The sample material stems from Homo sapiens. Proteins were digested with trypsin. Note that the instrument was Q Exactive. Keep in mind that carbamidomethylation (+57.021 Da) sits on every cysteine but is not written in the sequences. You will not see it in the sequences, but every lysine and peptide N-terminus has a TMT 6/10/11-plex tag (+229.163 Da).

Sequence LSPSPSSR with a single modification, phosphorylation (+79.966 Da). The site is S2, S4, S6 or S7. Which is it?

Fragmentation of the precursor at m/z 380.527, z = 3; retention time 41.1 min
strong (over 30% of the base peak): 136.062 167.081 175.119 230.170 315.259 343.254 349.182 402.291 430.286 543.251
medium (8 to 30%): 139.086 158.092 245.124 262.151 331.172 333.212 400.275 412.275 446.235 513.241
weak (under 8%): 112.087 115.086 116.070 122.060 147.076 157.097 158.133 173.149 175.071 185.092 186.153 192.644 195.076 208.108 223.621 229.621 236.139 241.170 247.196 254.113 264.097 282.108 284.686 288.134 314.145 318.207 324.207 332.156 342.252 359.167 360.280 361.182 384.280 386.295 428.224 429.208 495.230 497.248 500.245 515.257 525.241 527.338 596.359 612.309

The position is S4, as in LSPS[+79.9663]PSSR. Ion(s) b2 at 430.286 and b3 at 527.338: match for S4, no match for S2. Localization to S4 is in line with y4^2 at 223.621, y3 at 349.182 and y4 at 446.235; localization to S6 is not. Supporting ion data: y2 at 262.151, y3 at 349.182 and y4 at 446.235. Fit: S4, not S7.

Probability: 98%
What each peak is:
  430.286 b2
  343.254 b1
  230.170 cleaved tag
  349.182 y3
  315.259 a1
  167.081 internal-SP-H2O
  175.119 y1
  402.291 a2
  446.235 y4
  158.092 y1-NH3
  262.151 y2
  412.275 b2-H2O
  245.124 y2-NH3
  331.172 y3-H2O
  112.087 R-NH3 immonium
  515.257 y5-H3PO4
  612.309 y6-H3PO4
  223.621 y4^2
  185.092 internal-SP
  332.156 y3-NH3
  527.338 b3
  175.071 internal-SS
  157.097 internal-SP-CO
  596.359 b4-H3PO4
  147.076 internal-SS-CO
  428.224 y4-H2O
  429.208 y4-NH3